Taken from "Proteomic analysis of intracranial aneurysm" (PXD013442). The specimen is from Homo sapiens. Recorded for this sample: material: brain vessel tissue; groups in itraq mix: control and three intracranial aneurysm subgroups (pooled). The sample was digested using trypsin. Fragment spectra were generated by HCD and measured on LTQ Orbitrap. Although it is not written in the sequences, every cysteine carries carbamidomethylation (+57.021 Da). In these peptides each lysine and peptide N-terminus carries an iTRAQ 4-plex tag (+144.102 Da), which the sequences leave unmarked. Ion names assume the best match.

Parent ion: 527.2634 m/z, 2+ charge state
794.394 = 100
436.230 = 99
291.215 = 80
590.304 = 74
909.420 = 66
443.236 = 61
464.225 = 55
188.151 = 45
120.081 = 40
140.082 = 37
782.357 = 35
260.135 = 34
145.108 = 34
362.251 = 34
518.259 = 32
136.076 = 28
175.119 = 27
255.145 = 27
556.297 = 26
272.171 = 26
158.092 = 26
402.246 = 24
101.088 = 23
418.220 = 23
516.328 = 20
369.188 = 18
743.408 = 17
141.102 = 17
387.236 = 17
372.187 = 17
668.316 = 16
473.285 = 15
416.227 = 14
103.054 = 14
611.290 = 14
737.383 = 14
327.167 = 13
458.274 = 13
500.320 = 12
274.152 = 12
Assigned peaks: y1+ = 175.119 | y2+ = 272.171 | y4+ = 443.236 | y5+ = 590.304 | y6++ = 369.188 | y7+ = 794.394 | b1+ = 260.135 | b3+ = 464.225 | b4+ = 611.290 | b5+ = 668.316 | b6+ = 782.357 | y1-NH3+ = 158.092 | y2-NH3+ = 255.145 | a3+ = 436.230 | prec-H2O++ = 518.259 | imm F = 120.081 | intact tag = 145.108
Best match: DGFFGNPR 99%
Modifications: only the fixed ones
Chemical formula: C45[13C]3H68N13[15N]O13
Theoretical neutral mass: 1052.5161 Da
Error: -3.7 ppm
Matched intensity: 55%
Observed mass: 1052.512 Da
Order taken from the database: none